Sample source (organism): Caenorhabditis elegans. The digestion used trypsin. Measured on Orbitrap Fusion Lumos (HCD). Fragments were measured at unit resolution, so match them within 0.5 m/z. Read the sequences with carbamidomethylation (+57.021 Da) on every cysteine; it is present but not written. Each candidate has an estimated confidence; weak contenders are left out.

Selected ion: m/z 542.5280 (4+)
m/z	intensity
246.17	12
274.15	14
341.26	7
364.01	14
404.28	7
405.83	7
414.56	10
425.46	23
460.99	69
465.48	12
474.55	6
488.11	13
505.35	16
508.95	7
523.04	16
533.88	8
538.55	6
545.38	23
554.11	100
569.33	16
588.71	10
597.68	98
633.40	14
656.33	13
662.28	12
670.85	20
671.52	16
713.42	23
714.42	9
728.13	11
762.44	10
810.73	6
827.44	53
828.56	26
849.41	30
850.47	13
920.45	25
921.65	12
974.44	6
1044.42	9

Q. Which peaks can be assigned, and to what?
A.
b3 341.26
y3 404.28
b8^2 414.56
y7^2 425.46
y8^2 460.99
b9^2 488.11
y4 505.35
y14^3 533.88
y9^2 554.11
b5 569.33
y10^2 597.68
y5 633.40
b6 656.33
y11^2 670.85
b7 713.42
b7 iso1 714.42
y12^2 728.13
y6 762.44
b8 827.44
b8 iso1 828.56
y7 849.41
y7 iso1 850.47
y8 920.45
b9 974.44

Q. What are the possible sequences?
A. ALRLDSGNFSWASEQTTRK
P(correct): 0.99

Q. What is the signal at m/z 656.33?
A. m/z 656.33, ion b6, the first 6 residues (ALRLDS), charge 1+.